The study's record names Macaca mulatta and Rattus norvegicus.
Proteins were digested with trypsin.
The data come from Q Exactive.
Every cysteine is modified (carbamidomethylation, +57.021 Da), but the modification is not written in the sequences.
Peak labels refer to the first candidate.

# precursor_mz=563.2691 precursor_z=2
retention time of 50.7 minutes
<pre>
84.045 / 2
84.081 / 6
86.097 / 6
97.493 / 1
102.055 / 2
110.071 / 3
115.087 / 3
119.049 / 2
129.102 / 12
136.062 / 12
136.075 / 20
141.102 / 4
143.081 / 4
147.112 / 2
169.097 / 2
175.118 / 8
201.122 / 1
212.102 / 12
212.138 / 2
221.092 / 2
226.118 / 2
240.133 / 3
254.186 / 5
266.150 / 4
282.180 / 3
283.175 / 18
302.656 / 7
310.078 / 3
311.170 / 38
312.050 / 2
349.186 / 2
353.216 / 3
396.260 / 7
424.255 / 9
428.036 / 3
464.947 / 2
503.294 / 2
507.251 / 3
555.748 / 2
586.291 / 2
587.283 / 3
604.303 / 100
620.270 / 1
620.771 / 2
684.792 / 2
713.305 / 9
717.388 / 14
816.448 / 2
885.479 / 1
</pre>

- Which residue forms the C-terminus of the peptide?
  Residue: arginine (R).

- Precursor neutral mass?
  1124.524 Da; that is (m/z − 1.00728) times 2.

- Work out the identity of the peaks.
  imm(L/I) at 86.097, a2 at 115.087, b2 at 143.081, y1 at 175.118, b3-98 at 212.102, y6(2+) at 302.656, b3 at 310.078, b4-98 at 311.170, b5-98 at 424.255, y5 at 507.251, y6-18 at 586.291, y6-17 at 587.283, y6 at 604.303, y7 at 717.388, y8 at 816.448, y9-98 at 885.479

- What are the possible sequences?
  AAS[Phospho]VIPGSTSR (0.99)